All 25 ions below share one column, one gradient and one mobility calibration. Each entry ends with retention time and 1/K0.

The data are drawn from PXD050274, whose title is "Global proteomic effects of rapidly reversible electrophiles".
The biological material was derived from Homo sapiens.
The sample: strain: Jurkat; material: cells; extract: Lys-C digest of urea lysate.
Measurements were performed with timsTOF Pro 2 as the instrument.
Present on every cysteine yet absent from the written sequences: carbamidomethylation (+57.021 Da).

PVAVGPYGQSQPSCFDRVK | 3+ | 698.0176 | 27.6 min | 0.860
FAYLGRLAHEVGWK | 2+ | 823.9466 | 34.8 min | 1.093
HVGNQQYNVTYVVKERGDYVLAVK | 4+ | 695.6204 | 30.7 min | 0.944
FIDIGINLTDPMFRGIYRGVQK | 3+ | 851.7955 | 44.0 min | 1.029
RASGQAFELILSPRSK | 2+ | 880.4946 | 30.5 min | 1.108
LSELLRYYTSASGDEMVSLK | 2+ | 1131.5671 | 38.6 min | 1.247
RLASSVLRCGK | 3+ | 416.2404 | 17.4 min | 0.733
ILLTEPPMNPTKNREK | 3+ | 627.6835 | 26.0 min | 0.854
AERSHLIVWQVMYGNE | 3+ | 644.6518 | 38.4 min | 0.803
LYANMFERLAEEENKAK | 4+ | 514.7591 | 34.2 min | 0.788
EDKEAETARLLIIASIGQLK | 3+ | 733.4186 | 44.3 min | 0.977
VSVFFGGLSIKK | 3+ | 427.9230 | 35.8 min | 0.741
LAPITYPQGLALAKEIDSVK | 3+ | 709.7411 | 41.2 min | 0.965
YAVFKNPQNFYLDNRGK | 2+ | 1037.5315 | 29.7 min | 1.153
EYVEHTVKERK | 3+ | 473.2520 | 12.6 min | 0.719
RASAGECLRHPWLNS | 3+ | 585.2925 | 24.6 min | 0.868
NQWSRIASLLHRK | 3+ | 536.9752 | 30.7 min | 0.797
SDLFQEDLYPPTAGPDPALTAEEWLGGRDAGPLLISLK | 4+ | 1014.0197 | 53.4 min | 1.120
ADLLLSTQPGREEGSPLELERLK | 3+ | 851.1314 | 35.3 min | 1.027
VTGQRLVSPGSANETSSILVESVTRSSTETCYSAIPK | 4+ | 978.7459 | 36.8 min | 1.122
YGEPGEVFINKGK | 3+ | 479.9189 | 26.0 min | 0.792
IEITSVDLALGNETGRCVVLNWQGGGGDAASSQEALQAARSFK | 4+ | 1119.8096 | 42.3 min | 1.252
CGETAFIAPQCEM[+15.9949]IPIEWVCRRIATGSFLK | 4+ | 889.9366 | 45.7 min | 1.018
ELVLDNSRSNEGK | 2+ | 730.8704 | 19.9 min | 0.975
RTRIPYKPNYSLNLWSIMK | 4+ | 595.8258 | 36.5 min | 0.867